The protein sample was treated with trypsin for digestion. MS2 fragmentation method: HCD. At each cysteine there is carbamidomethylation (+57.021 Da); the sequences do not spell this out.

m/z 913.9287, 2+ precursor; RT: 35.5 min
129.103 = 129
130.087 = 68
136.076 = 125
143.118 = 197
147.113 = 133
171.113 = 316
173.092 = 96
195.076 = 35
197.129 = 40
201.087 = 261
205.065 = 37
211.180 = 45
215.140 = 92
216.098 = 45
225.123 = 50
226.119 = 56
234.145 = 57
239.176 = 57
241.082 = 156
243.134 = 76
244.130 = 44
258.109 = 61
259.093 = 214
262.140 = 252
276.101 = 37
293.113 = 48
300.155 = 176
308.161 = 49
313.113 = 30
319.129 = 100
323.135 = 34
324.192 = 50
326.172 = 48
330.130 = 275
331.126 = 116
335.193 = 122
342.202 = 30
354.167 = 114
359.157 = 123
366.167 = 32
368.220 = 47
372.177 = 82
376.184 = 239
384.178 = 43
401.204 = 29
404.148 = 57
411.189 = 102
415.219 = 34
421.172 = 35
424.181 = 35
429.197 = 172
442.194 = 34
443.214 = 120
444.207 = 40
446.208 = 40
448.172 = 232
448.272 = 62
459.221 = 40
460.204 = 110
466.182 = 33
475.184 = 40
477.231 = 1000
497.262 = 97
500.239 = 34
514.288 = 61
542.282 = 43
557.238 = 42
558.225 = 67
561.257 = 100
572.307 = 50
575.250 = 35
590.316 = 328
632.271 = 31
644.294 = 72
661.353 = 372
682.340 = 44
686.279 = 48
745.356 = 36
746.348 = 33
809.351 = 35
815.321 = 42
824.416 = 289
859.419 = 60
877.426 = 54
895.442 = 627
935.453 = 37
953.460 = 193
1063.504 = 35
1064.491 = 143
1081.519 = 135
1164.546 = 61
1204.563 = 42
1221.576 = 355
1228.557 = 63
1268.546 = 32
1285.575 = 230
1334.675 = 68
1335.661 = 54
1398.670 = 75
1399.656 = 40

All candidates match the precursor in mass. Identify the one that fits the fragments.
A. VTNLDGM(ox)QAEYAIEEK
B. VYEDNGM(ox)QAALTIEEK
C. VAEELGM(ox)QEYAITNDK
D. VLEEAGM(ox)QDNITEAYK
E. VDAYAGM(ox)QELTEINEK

VAEELGM(ox)QEYAITNDK, labeled C. Matched fragment ions of the b and y series: 1 for A, 1 for B, 16 for C, 9 for D and 1 for E.

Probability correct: 0.99
Interpreted peaks:
147.113	y1
262.140	y2
376.184	y3
477.231	y4
590.316	y5
661.353	y6
824.416	y7
953.460	y8
1081.519	y9
1228.557	y10
1285.575	y11
1398.670	y12
171.113	b2
300.155	b3
429.197	b4
542.282	b5
129.103	y1-18
130.087	y1-17
244.130	y2-18
359.157	y3-17
459.221	y4-18
460.204	y4-17
572.307	y5-18
935.453	y8-18
1063.504	y9-18
1064.491	y9-17
1221.576	y11-64
1268.546	y11-17
411.189	b4-18
682.340	b7-64
143.118	a2
401.204	a4
514.288	a5
173.092	AE-28 internal
197.129	IT-18 internal
201.087	AE internal
205.065	GM(ox) internal
215.140	IT internal
216.098	TN internal
225.123	EL-18 internal
241.082	EE-18 internal
243.134	EL internal
258.109	QE internal
259.093	EE internal
276.101	M(ox)Q internal
293.113	EY internal
313.113	TND-18 internal
330.130	AEE internal
331.126	TND internal
354.167	EEL-18 internal
372.177	EEL internal
421.172	QEY internal
443.214	AEEL internal
444.207	ITND internal
446.208	LGM(ox)Q internal
136.076	Y immonium